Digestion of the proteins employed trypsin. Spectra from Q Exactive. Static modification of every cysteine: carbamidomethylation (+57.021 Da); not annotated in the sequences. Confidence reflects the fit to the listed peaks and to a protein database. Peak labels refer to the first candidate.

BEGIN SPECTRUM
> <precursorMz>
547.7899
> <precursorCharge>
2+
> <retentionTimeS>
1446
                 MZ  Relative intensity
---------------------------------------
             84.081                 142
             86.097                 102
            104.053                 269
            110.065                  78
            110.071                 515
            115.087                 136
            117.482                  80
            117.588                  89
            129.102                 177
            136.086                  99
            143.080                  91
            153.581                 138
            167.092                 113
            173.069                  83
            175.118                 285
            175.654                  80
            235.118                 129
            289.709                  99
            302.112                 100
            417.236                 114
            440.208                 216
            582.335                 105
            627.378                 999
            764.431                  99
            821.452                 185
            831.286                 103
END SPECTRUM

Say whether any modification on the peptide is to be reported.
No, there is none to report.

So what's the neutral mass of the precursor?
1093.565 Da, found by subtracting 1.00728 from the m/z and multiplying the difference by 2.

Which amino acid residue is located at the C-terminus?
Arginine [R].

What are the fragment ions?
y(1) +R (175.118), y(3) +LE (417.236), y(5) +PL (627.378), y(6) +H (764.431), y(7) +G (821.452), b(2) +AA (143.080), a(2) (115.087), internal-HP (235.118), L/I immonium (86.097), M immonium (104.053), H immonium (110.071)

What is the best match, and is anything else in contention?
AAMGHPLLER
Posterior probability: 0.99

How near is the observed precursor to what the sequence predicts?
m/z (calc) = 547.7924; error = -4.6 ppm.

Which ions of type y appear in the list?
y1, y3, y5, y6 and y7.

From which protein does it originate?
Glycine--tRNA ligase alpha subunit (glyQ, A0A0K2GF60), residues 283 to 292.